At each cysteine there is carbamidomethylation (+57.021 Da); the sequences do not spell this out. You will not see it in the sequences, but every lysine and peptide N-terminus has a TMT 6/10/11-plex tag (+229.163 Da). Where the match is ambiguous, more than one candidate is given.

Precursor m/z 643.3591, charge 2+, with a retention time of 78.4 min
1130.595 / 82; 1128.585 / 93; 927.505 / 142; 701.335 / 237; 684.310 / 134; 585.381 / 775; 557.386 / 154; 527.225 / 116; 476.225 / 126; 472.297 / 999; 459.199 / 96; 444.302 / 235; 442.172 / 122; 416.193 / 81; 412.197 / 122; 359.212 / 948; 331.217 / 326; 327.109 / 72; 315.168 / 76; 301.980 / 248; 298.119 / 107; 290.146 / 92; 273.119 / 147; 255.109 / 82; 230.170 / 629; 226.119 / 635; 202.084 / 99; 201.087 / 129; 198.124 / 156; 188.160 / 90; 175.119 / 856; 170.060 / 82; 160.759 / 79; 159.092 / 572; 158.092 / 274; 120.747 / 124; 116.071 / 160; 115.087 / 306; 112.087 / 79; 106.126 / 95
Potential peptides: {"ELLPQWDR": "very high, 99%"}
PTMs: only the fixed ones; Molecular formula: C56[13C]4H93N14[15N]O16; Monoisotopic mass: 1284.7029 Da; Error: +0.6 ppm; Matched intensity: 79%; Backbone bonds with an ion: 6 of 7; Protein's organism: Drosophila melanogaster; Measured neutral mass: 1284.704 Da; Order not fixed by the main ion series: P4-Q5
Ion assignments:
1130.595 / 82 [unknown]; 1128.585 / 93 [unknown]; 927.505 / 142 [y7]; 701.335 / 237 [y5]; 684.310 / 134 [y5-NH3]; 585.381 / 775 [b3]; 557.386 / 154 [a3]; 527.225 / 116 [internal PQWD]; 476.225 / 126 [y3]; 472.297 / 999 [b2]; 459.199 / 96 [y3-NH3]; 444.302 / 235 [a2]; 442.172 / 122 [unknown]; 416.193 / 81 [unknown]; 412.197 / 122 [internal PQW]; 359.212 / 948 [b1]; 331.217 / 326 [a1]; 327.109 / 72 [unknown]; 315.168 / 76 [unknown]; 301.980 / 248 [unknown]; 298.119 / 107 [unknown]; 290.146 / 92 [y2]; 273.119 / 147 [y2-NH3]; 255.109 / 82 [unknown]; 230.170 / 629 [cleaved tag]; 226.119 / 635 [internal PQ]; 202.084 / 99 [unknown]; 201.087 / 129 [unknown]; 198.124 / 156 [internal PQ-CO]; 188.160 / 90 [unknown]; 175.119 / 856 [y1]; 170.060 / 82 [unknown]; 160.759 / 79 [unknown]; 159.092 / 572 [W immonium]; 158.092 / 274 [y1-NH3]; 120.747 / 124 [unknown]; 116.071 / 160 [unknown]; 115.087 / 306 [unknown]; 112.087 / 79 [R-NH3 immonium]; 106.126 / 95 [unknown]

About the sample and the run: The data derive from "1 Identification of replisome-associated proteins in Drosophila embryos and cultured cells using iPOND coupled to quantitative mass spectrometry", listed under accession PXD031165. Biological source: Drosophila melanogaster. The sample: material: whole embryos; time: 3-5 h after egg laying (post-MZT); extract: iPOND streptavidin pull-down of EdU-labelled nascent chromatin; multiplexed conditions: EdU pulse and thymidine chase replicates. Digested with trypsin. The fragments were produced by HCD.